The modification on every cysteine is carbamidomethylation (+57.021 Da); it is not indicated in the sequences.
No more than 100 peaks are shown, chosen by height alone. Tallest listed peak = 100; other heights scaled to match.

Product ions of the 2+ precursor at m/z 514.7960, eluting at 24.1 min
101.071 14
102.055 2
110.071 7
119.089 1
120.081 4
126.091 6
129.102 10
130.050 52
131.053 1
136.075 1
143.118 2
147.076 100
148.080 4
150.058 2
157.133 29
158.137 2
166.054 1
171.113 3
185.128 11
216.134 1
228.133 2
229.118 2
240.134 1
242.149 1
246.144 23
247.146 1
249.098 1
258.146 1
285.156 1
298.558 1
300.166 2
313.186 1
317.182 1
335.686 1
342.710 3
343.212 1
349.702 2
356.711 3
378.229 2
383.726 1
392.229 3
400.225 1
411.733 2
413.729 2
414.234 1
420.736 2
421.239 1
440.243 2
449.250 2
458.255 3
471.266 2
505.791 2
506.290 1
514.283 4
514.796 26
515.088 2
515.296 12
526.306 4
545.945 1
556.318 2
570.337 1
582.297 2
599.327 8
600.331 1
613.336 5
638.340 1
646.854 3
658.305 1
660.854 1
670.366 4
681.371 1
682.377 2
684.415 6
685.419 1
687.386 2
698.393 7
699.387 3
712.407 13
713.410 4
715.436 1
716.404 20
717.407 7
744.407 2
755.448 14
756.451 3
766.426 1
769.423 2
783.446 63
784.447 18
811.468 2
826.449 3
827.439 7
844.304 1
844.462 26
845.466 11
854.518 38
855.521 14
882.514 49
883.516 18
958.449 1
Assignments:
147.076: y1 +Q
246.144: y2 +V
317.182: y3 +A
716.404: y7
844.462: y8 +Q
185.128: b2 +AL
313.186: b3 +Q
526.306: b5 +GR
613.336: b6 +S
712.407: b7 +V
356.711: b7²⁺
783.446: b8 +A
392.229: b8²⁺
882.514: b9 +V
130.050: y1-NH3
228.133: y2-H2O
229.118: y2-NH3
698.393: y7-H2O
349.702: y7-H2O²⁺
826.449: y8-H2O
827.439: y8-NH3
413.729: y8-H2O²⁺
766.426: b8-NH3
157.133: a2
684.415: a7
755.448: a8
854.518: a9
505.791: precursor-H2O²⁺
514.796: precursor²⁺
143.118: int. VA-CO
171.113: int. VA
240.134: int. SVA-H2O
242.149: int. LQ
258.146: int. SVA
101.071: Imm-Q
131.053: y1-NH3 M+1
148.080: y1 M+1
158.137: a2 M+1
247.146: y2 M+1
414.234: y8-H2O²⁺ M+1
506.290: precursor-H2O²⁺ M+1
515.296: precursor²⁺ M+1
685.419: a7 M+1
713.410: b7 M+1
717.407: y7 M+1
756.451: a8 M+1
784.447: b8 M+1
845.466: y8 M+1
855.521: a9 M+1
883.516: b9 M+1
Best hit: ALQGRSVAVQ
Reliability: confident
Alternatives: -
Modifications: none; Molecular formula: C43H77N15O14; Theoretical neutral mass: 1027.5774 Da; Precursor mass error: +0.0 ppm; Share of listed intensity explained: 85%; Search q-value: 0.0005; Protein: Superkiller complex protein 3 (SKIC3, Q6PGP7); Protein positions: 1170-1179; Taxon: Homo sapiens; Neutral mass: 1027.577 Da; Residues the ladder does not order: A1-L2, G4-R5

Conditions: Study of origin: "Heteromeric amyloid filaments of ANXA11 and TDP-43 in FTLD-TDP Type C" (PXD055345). Sample species: Homo sapiens. Sample details: material: prefrontal cortex, sarkosyl-insoluble filament extract; clinical group: FTLD-TDP type C; extract: sarkosyl-insoluble, chymotrypsin digest; fraction: 2. The sample was digested using chymotrypsin. MS instrument: Q Exactive Plus | fragmentation: HCD.